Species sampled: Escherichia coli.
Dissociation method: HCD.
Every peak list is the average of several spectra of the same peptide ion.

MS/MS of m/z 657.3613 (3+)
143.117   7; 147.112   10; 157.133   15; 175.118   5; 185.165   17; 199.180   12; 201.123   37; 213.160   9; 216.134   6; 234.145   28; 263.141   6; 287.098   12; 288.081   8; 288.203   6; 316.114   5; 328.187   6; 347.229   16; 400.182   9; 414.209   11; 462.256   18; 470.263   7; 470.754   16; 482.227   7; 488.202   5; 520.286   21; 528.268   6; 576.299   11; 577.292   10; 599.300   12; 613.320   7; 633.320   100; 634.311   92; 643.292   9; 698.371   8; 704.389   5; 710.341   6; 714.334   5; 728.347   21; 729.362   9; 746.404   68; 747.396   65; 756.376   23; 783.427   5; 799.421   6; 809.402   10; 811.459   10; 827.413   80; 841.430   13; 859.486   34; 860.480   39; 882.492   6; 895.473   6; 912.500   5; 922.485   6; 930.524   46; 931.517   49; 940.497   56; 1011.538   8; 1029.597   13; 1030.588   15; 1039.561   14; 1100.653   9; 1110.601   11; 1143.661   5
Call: VEVEEGLALVALIGN(+0.98)DLSK (prob. 0.99)
Modified residues: deamidation on N15
Molecular formula: C87H148N20O31
Calculated mass: 1969.0619 Da
Share of listed intensity explained: 54%
Bond coverage: 13 of 18
Protein match: Lysine-sensitive aspartokinase 3 (lysC, P08660)
Location: 380-398
Taxon: Escherichia coli
Peak labels:
147.112,y1
185.165,internal-LV-CO
201.123,a2
213.160,internal-LV
216.134,y2-H2O
234.145,y2
288.081,internal-GN(+0.98)D
316.114,internal-EEG
328.187,b3
347.229,y3
462.256,y4
634.311,y6
643.292,b6
747.396,y7
756.376,b7
799.421,a8
809.402,b8-H2O
827.413,b8
860.480,y8
912.500,a9
922.485,b9-H2O
931.517,y9
940.497,b9
1030.588,y10
1039.561,b10
1110.601,b11
1143.661,y11